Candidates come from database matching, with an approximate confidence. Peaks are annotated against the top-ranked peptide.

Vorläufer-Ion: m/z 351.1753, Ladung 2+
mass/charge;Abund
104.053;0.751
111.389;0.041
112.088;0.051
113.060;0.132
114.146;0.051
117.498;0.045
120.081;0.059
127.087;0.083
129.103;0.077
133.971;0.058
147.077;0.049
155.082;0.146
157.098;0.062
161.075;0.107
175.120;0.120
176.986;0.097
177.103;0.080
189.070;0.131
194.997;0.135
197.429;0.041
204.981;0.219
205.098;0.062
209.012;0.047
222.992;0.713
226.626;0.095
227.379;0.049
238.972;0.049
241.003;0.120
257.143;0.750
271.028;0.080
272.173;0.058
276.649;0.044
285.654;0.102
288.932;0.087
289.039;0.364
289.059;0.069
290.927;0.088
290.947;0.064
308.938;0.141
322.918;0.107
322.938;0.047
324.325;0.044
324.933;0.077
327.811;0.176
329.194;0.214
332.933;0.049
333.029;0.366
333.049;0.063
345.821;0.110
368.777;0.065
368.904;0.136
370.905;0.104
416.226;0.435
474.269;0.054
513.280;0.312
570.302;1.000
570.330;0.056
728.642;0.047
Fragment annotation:
y(1) +R 175.120
y(2) +P 272.173
y(3) +G 329.194
y(4) +S 416.226
y(5) +P 513.280
y(5)^2 257.143
y(6) +G 570.302
y(6)^2 285.654
b(2) +MG 189.070
y(6)-18^2 276.649
a(2) 161.075
int(GP-28) 127.087
int(GP) 155.082
imm M 104.053
imm R-17 112.088
Proposed peptide: MGPSGPR - 0.99
PTMs: none; Calculated monoisotopic mass: 700.3326 Da; Bonds covered: 6 of 6; Precursor neutral mass: 700.336 Da; Peptide ends: one end was not made by the enzyme; Order not shown by the fragments: none

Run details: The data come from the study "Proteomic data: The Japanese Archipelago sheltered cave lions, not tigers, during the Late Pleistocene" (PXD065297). Modern bone powder (20 mg) incubated in 50 mM ammonium bicarbonate at 65 °C, BCA-quantified, 20 µg digested overnight with trypsin, C18 StageTip cleanup; nanoLC C18 15 cm column, 77-min gradient, Orbitrap DDA. Sample conditions: organism: Panthera leo; material: bone; setting: modern museum specimen; extract: ammonium bicarbonate extraction, trypsin digestion. The sample was digested using trypsin. Peptides were fragmented with HCD and the spectra were recorded on Orbitrap Exploris 480.